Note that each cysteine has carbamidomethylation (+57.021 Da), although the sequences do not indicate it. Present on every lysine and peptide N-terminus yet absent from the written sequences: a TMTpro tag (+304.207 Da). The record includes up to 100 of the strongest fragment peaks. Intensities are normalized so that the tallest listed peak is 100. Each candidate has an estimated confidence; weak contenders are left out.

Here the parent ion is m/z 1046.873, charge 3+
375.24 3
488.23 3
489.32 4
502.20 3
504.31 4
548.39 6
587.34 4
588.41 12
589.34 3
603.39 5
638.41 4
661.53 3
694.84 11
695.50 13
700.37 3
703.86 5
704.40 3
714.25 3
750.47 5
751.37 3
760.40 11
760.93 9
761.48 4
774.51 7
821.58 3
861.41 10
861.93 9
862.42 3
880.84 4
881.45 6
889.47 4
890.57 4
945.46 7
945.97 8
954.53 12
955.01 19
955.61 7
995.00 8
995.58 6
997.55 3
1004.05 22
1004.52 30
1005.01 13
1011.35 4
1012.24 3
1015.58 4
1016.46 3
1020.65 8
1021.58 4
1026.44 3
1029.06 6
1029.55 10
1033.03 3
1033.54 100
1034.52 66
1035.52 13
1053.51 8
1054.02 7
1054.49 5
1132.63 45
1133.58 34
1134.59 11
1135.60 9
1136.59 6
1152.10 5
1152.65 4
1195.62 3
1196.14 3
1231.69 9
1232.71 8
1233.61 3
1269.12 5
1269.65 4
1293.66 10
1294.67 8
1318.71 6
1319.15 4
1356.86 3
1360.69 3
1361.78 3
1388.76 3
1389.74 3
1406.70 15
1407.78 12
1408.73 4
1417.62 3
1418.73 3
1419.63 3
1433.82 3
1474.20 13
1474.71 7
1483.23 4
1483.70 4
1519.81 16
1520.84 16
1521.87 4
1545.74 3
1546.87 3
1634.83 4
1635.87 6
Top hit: ALVWDMDGTLLDSGEVVPDAFVETVR, 0.99
Intensity explained: 57%
Protein match: Phosphoglycolate phosphatase (KY5_0709, A0A291Q2L4)
Protein positions: 12-37
Species: Streptomyces formicae
Residues the ladder does not order: A1-L2, D7-T9, P18-D19, T24-R26
Explained peaks:
| m/z | ion |
|---|---|
| 375.24 | y3 +TVR |
| 504.31 | y4 +E |
| 603.39 | y5 +V |
| 750.47 | y6 +F |
| 821.58 | y7 +A |
| 1033.54 | y9 +PD |
| 1132.63 | y10 +V |
| 1231.69 | y11 +V |
| 1360.69 | y12 +E |
| 489.32 | b2 +AL |
| 588.41 | b3 +V |
| 774.51 | b4 +W |
| 889.47 | b5 +D |
| 1020.65 | b6 +M |
| 1293.66 | b9 +DGT |
| 1406.70 | b10 +L |
| 1519.81 | b11 +L |
| 760.40 | b11(2+) |
| 1634.83 | b12 +D |
| 861.41 | b13(2+) +S |
| 954.53 | b15(2+) +GE |
| 1004.05 | b16(2+) +V |
| 1053.51 | b17(2+) +V |
| 1015.58 | y9-H2O |
| 1388.76 | b10-H2O |
| 1474.20 | b25-H2O(2+) or b25-NH3(2+) |
| 589.34 | b3+i |
| 751.37 | y6+i |
| 1021.58 | b6+i |
| 1034.52 | y9+i |
| 1133.58 | y10+i |
| 1232.71 | y11+i |
| 1294.67 | b9+i |
| 1361.78 | y12+i |
| 1389.74 | b10-H2O+i |
| 1407.78 | b10+i |
| 1520.84 | b11+i |

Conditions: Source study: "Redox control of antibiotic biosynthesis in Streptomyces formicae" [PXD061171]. Sampled organism(s): Streptomyces formicae. The sample: material: whole-cell biomass; medium: SFM agar; time: 5 days growth. Enzyme used for proteolysis: trypsin. Setup: Orbitrap Eclipse, CID. Expect fragment mass errors of up to 0.5 m/z.